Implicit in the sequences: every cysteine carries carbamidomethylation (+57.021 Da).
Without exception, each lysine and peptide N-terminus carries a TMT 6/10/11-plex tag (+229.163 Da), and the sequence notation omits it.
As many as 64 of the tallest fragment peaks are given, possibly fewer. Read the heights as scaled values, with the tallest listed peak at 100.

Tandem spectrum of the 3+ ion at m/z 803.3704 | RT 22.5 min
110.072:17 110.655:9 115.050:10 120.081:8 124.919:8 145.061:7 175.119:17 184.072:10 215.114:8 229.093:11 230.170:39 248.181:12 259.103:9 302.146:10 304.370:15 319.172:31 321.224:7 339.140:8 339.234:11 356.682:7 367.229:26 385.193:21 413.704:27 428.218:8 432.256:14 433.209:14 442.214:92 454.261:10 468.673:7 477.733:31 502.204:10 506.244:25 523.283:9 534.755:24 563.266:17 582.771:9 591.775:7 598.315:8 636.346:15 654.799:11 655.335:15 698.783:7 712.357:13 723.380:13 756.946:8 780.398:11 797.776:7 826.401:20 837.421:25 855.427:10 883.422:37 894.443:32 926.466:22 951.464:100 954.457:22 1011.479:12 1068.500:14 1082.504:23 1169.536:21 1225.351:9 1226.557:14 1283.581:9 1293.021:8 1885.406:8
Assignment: HSSGGGGGGAGGGGGSMGGGGSGFISGR (prob. 99%)
Modified residues: only the fixed ones
Formula: C92[13C]4H151N34[15N]O36S
Protein: Protein AF-17 (MLLT6, P55198)
Residues: 189-216
Stretches of unproven order: S3-G4, G23-F24, S26-G27
Fragment matches: 175.12 is y1+, 319.17 is y3+, 432.26 is y4+, 636.35 is y6+, 723.38 is y7+, 780.40 is y8+, 837.42 is y9+, 894.44 is y10+, 951.46 is y11+, 1082.50 is y12+, 1169.54 is y13+, 1226.56 is y14+, 1283.58 is y15+, 367.23 is b1+, 454.26 is b2+, 598.32 is b4+, 655.34 is b5+, 712.36 is b6+, 356.68 is b6++, 385.19 is b7++, 826.40 is b8+, 413.70 is b8++, 883.42 is b9+, 442.21 is b9++, 954.46 is b10+, 477.73 is b10++, 1011.48 is b11+, 506.24 is b11++, 1068.50 is b12+, 534.76 is b12++, 563.27 is b13++, 591.78 is b14++, 215.11 is y2-NH3+, 302.15 is y3-NH3+, 523.28 is b3-H2O+, 433.21 is b9-H2O++, 582.77 is b14-H2O++, 654.80 is b16-H2O++, 339.23 is a1+, 855.43 is a9+, 926.47 is a10+, 115.05 is int(GG), 145.06 is int(SG), 229.09 is int(GGGG), 259.10 is int(SGGG), 110.07 is imm. H, 120.08 is imm. F, 230.17 is tag ion

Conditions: In terms of species, the sample is from Homo sapiens. Recorded for this sample: run type: fraction series; material: cells; fraction: 8. Digestion was done with trypsin. Recorded with HCD fragmentation (instrument: Q Exactive HF).